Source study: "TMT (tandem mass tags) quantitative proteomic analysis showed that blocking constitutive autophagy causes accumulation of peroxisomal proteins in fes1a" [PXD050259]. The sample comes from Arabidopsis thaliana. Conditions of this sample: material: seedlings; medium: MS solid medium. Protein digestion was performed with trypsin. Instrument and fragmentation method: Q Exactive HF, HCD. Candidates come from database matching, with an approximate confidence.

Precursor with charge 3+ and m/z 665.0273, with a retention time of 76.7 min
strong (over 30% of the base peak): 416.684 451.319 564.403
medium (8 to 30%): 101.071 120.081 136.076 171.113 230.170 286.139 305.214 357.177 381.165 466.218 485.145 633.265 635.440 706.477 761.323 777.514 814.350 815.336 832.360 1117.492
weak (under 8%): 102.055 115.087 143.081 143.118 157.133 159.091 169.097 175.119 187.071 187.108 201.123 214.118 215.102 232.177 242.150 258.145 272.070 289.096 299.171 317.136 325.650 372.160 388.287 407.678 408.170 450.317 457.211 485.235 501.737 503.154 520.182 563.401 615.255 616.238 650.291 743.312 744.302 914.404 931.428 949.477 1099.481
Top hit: QC(+57.02)SSGLQAVADVAAAIK(+304.21)
Match confidence: near certain, 99%
Next best: n/a
Mods: carbamidomethylation on C2 and a TMTpro tag on K17 | Formula: C78[13C]7H146N22[15N]2O28S | Precursor mass error: -1.7 ppm | Intensity explained: 70% | Bond coverage: 12 of 16 | Observed mass: 1992.060 Da | Stretches of unproven order: Q1-C2, S3-G5, A10-D11
Identified fragments:
y1	451.319
y2	564.403
y3	635.440
y4	706.477
y5	777.514
b2	289.096
b5	520.182
b6	633.265
b7	761.323
b8	832.360
b9	931.428
b11	1117.492
b2-NH3	272.070
b5-NH3	503.154
b6-H2O	615.255
b6-NH3	616.238
b7-H2O	743.312
b7-NH3	744.302
b8-H2O	814.350
b8-NH3	815.336
b9-NH3	914.404
b11-H2O	1099.481
a1	101.071
int(AA-CO)	115.087
int(AA)	143.081
int(GL-CO)	143.118
int(GL)	171.113
int(AD)	187.071
int(DV-CO)	187.108
int(AAA)	214.118
int(DV)	215.102
int(LQ)	242.150
int(SGL)	258.145
int(VAD)	286.139
int(GLQ)	299.171
int(AVAD)	357.177
intact tag	305.214